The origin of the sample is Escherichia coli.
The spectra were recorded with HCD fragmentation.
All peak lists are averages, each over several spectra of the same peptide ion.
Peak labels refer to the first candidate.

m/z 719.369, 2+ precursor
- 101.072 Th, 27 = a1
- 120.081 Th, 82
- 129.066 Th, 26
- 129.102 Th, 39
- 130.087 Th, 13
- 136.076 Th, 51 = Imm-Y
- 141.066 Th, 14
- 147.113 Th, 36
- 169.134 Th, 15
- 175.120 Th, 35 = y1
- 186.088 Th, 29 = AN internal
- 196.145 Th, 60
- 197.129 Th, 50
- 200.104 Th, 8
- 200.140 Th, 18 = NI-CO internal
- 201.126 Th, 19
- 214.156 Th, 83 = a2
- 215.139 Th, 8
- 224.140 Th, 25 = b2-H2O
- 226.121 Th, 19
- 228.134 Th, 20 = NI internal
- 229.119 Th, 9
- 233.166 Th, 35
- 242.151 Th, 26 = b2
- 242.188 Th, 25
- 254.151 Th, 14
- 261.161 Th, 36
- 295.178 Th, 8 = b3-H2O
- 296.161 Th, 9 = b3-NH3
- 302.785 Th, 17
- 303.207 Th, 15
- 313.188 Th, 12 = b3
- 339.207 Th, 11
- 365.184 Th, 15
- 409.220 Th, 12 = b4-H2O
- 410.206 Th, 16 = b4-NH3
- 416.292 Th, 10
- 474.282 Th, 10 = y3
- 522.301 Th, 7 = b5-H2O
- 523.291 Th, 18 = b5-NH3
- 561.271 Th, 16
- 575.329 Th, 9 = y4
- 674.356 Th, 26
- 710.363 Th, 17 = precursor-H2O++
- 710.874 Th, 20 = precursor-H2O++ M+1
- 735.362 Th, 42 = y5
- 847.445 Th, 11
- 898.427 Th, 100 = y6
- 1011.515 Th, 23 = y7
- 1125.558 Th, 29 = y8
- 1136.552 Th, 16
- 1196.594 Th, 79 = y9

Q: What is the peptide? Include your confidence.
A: QIANIYC(cam)TWLR (confident, 99%)

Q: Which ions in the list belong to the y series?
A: y1, y3, y4, y5, y6, y7, y8 and y9.

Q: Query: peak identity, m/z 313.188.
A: m/z 313.188 is labelled b3, which refers to the first 3 residues (QIA), charge 1+.

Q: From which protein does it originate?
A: Enterobactin synthase component F (entF, P11454), residues 152 to 162.